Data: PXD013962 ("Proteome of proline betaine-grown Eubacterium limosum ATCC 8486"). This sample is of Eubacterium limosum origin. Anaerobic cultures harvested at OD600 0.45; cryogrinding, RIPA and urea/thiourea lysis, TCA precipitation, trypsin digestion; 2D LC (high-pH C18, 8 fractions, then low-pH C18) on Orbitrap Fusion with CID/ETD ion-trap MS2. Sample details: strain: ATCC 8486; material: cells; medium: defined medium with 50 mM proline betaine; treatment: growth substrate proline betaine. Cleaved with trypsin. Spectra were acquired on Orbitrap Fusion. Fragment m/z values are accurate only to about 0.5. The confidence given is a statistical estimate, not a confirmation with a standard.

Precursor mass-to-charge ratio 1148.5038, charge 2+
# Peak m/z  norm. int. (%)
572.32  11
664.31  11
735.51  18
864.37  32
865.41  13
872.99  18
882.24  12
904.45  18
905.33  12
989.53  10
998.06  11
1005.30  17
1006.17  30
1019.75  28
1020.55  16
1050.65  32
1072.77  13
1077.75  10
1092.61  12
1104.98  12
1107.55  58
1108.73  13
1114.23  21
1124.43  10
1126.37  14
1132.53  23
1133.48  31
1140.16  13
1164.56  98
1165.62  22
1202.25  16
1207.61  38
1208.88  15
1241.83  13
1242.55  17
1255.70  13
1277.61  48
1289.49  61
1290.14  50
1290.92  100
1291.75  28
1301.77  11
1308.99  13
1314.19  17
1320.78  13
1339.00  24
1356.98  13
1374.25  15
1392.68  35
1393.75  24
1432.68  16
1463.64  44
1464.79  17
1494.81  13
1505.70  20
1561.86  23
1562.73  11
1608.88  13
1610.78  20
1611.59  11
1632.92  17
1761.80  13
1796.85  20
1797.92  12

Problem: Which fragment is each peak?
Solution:
m/z 664.31: y6
m/z 735.51: y7
m/z 864.37: y8
m/z 865.41: y8 isotope
m/z 904.45: b9
m/z 905.33: b9 isotope
m/z 1050.65: y9
m/z 1107.55: y10
m/z 1108.73: y10 isotope
m/z 1132.53: b11
m/z 1164.56: y11
m/z 1165.62: y11 isotope
m/z 1277.61: y12
m/z 1392.68: y13
m/z 1393.75: y13 isotope
m/z 1432.68: b14
m/z 1463.64: y14
m/z 1464.79: y14 isotope
m/z 1561.86: b15
m/z 1562.73: b15 isotope
m/z 1610.78: y15
m/z 1611.59: y15 isotope
m/z 1632.92: b16
m/z 1761.80: b17
m/z 1796.85: y17
m/z 1797.92: y17 isotope

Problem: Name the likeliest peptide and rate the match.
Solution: AGELEGEFADLGGWEAESDASR, almost certain

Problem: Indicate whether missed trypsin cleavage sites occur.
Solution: No missed cleavages.

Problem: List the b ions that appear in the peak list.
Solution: b9, b11, b14, b15, b16 and b17.

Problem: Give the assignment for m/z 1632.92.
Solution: It is b16 at m/z 1632.92: the first 16 residues (AGELEGEFADLGGWEA), charge 1+.

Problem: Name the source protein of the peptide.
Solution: ABC transporter ATP-binding protein (B2M23_19760, A0AAC9QXN5), residues 116 to 137; it is shared, with other genes numbering 2.